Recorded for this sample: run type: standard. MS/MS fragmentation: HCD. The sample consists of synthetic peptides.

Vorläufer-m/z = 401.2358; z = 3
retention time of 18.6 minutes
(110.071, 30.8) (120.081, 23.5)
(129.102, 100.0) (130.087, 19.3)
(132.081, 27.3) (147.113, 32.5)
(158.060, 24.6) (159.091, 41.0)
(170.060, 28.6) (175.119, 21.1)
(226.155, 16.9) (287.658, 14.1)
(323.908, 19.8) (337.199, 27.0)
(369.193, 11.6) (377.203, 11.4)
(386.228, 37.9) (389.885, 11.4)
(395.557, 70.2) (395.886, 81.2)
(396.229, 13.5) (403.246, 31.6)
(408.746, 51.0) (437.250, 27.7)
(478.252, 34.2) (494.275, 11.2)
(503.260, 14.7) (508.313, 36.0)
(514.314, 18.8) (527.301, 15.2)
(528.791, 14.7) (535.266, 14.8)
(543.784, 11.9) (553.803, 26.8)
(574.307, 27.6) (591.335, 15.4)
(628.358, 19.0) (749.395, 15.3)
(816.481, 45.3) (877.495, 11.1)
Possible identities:
#1 WAKPKITTEK (confidence 0.99)
Mass error: -0.9 ppm | Explained intensity: 46% | Bonds covered: 6 of 9 | Observed mass: 1200.686 Da | Stretches of unproven order: A2-K3, P4-K5, T8-E9
Identified fragments:
129.102: y_1-H2O
130.087: y_1-NH3
147.113: y_1
159.091: immonium W
287.658: y_5-NH3++
369.193: b_3-NH3
377.203: y_3
395.557: parent-NH3+++
408.746: y_7++
478.252: y_4
508.313: y_9++
574.307: y_5-NH3
591.335: y_5
816.481: y_7